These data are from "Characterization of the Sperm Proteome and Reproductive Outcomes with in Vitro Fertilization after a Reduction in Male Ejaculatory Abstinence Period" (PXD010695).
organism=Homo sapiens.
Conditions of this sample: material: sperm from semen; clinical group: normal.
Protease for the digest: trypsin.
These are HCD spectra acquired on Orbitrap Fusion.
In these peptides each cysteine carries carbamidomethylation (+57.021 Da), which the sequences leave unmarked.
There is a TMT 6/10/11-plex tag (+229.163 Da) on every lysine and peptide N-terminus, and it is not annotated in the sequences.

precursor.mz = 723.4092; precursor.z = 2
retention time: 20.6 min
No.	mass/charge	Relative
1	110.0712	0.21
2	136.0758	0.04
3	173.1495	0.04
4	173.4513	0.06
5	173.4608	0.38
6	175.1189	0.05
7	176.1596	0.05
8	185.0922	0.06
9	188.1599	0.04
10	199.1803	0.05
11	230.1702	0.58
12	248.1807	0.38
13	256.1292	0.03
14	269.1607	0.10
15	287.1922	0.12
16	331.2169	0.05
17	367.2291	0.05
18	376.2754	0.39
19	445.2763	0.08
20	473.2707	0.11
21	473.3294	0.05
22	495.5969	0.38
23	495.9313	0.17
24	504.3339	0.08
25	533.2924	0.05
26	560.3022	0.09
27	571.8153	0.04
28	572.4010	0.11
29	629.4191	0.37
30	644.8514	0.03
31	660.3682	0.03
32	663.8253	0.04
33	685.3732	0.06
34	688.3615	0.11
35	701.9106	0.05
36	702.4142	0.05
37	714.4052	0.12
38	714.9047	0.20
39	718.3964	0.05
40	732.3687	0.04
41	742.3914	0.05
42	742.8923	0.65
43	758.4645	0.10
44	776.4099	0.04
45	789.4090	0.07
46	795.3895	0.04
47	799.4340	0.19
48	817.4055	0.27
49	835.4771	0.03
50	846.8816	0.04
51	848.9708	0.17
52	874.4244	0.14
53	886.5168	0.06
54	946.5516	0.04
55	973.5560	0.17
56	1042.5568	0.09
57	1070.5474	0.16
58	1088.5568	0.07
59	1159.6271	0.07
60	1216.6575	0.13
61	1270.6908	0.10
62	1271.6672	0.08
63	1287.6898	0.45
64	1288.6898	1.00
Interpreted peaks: 230.1702 -> tag ion | 376.2754 -> y1 | 629.4191 -> y4 | 817.4055 -> b5 | 714.9047 -> prec-NH3²⁺ | 973.5560 -> y7 | 1070.5474 -> b8 | 874.4244 -> b6 | 714.4052 -> prec-H2O²⁺ | 287.1922 -> b1 | 473.2707 -> b2 | 688.3615 -> b4 | 572.4010 -> y3 | 758.4645 -> y5 | 560.3022 -> b3 | 1042.5568 -> a8 | 445.2763 -> a2 | 789.4090 -> a5 | 1159.6271 -> y8 | 886.5168 -> y6 | 660.3682 -> a4
ID: GWSQEGPVK
Confidence in the match: high
Molecular formula: C60[13C]8H106N14[15N]2O18; Monoisotopic mass: 1444.8080 Da; Precursor mass error: -2.9 ppm; Bond coverage: 7 of 8; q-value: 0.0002; Organism: Homo sapiens; Observed mass: 1444.804 Da